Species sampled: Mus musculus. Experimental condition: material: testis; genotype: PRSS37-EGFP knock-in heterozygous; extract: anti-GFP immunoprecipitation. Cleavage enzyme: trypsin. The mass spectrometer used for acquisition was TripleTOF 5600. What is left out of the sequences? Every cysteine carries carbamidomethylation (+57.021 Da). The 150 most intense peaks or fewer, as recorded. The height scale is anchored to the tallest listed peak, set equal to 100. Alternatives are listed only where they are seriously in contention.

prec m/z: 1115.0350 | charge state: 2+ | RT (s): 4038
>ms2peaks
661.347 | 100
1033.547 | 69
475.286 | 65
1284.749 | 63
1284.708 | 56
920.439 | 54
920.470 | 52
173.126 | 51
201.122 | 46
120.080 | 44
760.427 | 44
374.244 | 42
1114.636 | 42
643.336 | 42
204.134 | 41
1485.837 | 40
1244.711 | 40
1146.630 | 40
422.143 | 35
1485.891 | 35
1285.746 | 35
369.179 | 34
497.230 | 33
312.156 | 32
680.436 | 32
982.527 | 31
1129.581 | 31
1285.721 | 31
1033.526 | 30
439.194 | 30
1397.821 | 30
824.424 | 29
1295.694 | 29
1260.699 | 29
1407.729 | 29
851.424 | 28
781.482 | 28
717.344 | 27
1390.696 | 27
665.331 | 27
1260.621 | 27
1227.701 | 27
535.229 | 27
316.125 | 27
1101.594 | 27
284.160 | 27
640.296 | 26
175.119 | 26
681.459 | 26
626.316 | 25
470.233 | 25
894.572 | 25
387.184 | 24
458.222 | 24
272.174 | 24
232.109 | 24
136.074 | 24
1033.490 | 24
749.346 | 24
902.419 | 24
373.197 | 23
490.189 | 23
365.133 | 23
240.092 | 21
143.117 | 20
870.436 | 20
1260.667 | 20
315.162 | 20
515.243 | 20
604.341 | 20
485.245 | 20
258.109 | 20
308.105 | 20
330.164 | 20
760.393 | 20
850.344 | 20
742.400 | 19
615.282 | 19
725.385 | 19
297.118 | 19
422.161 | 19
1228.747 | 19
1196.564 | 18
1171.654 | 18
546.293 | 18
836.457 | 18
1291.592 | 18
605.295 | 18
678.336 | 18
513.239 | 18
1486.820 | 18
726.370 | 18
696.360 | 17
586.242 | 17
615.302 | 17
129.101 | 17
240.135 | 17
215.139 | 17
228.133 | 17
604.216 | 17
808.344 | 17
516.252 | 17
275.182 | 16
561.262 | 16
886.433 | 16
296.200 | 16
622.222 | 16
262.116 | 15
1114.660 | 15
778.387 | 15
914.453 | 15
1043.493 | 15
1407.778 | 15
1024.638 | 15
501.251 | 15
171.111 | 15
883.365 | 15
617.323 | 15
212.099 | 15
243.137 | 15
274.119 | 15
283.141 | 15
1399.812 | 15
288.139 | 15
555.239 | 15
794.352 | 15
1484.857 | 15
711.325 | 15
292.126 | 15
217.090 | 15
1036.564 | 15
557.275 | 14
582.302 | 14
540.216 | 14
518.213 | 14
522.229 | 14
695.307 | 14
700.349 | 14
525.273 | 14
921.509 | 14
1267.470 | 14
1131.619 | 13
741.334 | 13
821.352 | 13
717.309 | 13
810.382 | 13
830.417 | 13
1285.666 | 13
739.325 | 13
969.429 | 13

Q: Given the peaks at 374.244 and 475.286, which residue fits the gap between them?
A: Peak-to-peak difference 101.042; matches threonine (T), residue mass 101.048.

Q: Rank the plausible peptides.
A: {"SIEQGFCFNILCVGETGIGK": "99%"}

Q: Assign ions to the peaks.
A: imm(F) 120.080; y1-H2O 129.101; a2 173.126; b2 201.122; y2 204.134; GIG internal 228.133; b3-H2O 312.156; b3 330.164; y4 374.244; VGET internal 387.184; b4 458.222; y5 475.286; b5-H2O 497.230; NILC internal 501.251; b5 515.243; CFNI internal 535.229; y6 604.341; y7-H2O 643.336; y7 661.347; y8-H2O 742.400; y8 760.427; y16++ 886.433; y9 920.439; b8 969.429; y10 1033.526; y11-NH3 1129.581; y11 1146.630; b10 1196.564; y12 1260.667; b11-H2O 1291.592; y13-NH3 1390.696; y13 1407.729

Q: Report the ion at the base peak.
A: mz=661.347; ion=y7; description=the last 7 residues (GETGIGK), charge 1+

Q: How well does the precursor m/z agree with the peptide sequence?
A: The mass error is -2.3 ppm, as the calculated m/z is 1115.0376.

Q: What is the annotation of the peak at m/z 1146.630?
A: m/z 1146.630: y11, the last 11 residues (ILCVGETGIGK), charge 1+.